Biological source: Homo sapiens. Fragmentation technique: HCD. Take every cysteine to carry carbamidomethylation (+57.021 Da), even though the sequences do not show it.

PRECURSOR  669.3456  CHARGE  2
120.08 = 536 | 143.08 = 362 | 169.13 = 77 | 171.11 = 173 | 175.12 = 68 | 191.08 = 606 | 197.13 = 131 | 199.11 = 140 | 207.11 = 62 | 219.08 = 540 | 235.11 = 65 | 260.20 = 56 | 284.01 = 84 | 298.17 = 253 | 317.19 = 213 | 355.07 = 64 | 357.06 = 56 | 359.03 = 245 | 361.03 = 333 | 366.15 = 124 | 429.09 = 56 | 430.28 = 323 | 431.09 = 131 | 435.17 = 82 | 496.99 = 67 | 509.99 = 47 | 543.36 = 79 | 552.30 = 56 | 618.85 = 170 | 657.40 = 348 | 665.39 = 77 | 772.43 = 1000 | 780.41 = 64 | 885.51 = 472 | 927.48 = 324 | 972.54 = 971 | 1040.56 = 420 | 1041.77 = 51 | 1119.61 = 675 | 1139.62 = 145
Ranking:
* SMFSIDNILAAR - 0.99
Modifications: none; Chemical formula: C58H96N16O18S; Error: -3.2 ppm; Matched intensity: 67%; Cleavages seen: 9 of 11; Protein: Homeobox protein goosecoid (GSC, P56915); Species: Homo sapiens; Order taken from the database: S1-M2
Annotated peaks:
120.08 = 536 F immonium | 143.08 = 362 int(AA) | 169.13 = 77 none | 171.11 = 173 none | 175.12 = 68 y1 | 191.08 = 606 a2 | 197.13 = 131 none | 199.11 = 140 none | 207.11 = 62 int(FS-CO) | 219.08 = 540 b2 | 235.11 = 65 int(FS) | 260.20 = 56 none | 284.01 = 84 none | 298.17 = 253 none | 317.19 = 213 y3 | 355.07 = 64 none | 357.06 = 56 none | 359.03 = 245 none | 361.03 = 333 none | 366.15 = 124 b3 | 429.09 = 56 none | 430.28 = 323 y4 | 431.09 = 131 none | 435.17 = 82 b4-H2O | 496.99 = 67 none | 509.99 = 47 none | 543.36 = 79 y5 | 552.30 = 56 none | 618.85 = 170 none | 657.40 = 348 y6 | 665.39 = 77 none | 772.43 = 1000 y7 | 780.41 = 64 none | 885.51 = 472 y8 | 927.48 = 324 none | 972.54 = 971 y9 | 1040.56 = 420 none | 1041.77 = 51 none | 1119.61 = 675 y10 | 1139.62 = 145 none